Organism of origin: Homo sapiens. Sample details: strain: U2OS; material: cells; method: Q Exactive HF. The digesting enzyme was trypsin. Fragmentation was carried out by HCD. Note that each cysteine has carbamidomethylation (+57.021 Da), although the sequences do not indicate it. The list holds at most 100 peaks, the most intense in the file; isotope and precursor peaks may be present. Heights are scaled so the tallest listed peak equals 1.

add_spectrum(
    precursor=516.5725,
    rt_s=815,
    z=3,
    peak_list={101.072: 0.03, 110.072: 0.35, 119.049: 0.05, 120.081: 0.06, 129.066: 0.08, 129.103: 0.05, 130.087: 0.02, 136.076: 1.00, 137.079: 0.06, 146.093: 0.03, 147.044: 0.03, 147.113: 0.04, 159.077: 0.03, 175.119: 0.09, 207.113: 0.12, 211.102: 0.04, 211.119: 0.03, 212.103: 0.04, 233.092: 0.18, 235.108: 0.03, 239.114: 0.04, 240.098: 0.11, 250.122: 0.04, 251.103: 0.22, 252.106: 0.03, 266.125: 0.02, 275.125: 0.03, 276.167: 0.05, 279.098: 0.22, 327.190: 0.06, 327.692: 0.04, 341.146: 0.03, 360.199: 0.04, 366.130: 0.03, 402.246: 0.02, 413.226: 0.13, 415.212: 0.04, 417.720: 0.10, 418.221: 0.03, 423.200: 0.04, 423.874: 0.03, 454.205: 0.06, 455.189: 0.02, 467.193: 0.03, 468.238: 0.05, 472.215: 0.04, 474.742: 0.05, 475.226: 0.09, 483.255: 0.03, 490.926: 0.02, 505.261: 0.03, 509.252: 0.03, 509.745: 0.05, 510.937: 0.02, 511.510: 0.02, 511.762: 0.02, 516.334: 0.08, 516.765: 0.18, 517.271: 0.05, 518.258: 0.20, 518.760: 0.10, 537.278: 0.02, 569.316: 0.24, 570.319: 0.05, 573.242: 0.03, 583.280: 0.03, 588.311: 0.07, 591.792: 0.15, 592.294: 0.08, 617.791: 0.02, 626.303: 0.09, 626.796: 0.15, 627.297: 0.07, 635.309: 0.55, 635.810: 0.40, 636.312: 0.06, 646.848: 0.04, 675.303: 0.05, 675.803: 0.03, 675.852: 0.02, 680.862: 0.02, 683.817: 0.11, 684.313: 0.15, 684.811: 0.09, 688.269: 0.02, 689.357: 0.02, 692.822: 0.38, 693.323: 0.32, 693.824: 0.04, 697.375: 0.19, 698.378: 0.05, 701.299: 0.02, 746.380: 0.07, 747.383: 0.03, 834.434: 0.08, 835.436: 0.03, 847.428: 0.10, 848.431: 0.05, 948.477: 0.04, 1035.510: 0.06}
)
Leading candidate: YDSFSNHQGVHTR
Assignment confidence: 99%
Modifications: none
Formula: C66H94N22O22
Theoretical neutral mass: 1546.6913 Da
Bond coverage: 11 of 12
From protein: Zinc finger protein 552 (ZNF552, Q9H707)
Protein positions: 252-264
Species: Homo sapiens
Observed mass: 1546.696 Da
Identified fragments:
136.076  imm. Y
635.309  y11(2+)
635.810  y11(2+) M+1
692.822  y12(2+)
110.072  imm. H
693.323  y12(2+) M+1
569.316  y5
251.103  a2
279.098  b2
518.258  y9(2+)
697.375  y6
591.792  y10(2+)
684.313  y12-NH3(2+)
626.796  y11-NH3(2+)
413.226  y3
207.113  int SF-CO
683.817  y12-H2O(2+)
518.760  y9(2+) M+1
417.720  y7(2+)
175.119  y1
626.303  y11-H2O(2+)
684.811  y12-NH3(2+) M+1
834.434  y7
592.294  y10(2+) M+1
627.297  y11-NH3(2+) M+1
137.079  imm. Y M+1
120.081  imm. F
1035.510  y9
636.312  y11(2+) M+2
509.745  y9-NH3(2+)
698.378  y6 M+1
474.742  y8(2+)
570.319  y5 M+1
276.167  y2
693.824  y12(2+) M+2
948.477  y8
239.114  int HT
583.280  y10-NH3(2+)
366.130  b3
509.252  y9-H2O(2+)
211.119  int HT-CO
101.072  imm. Q
235.108  int SF
418.221  y7(2+) M+1
252.106  a2 M+1
423.874  y11(3+)
835.436  y7 M+1
266.125  int HQ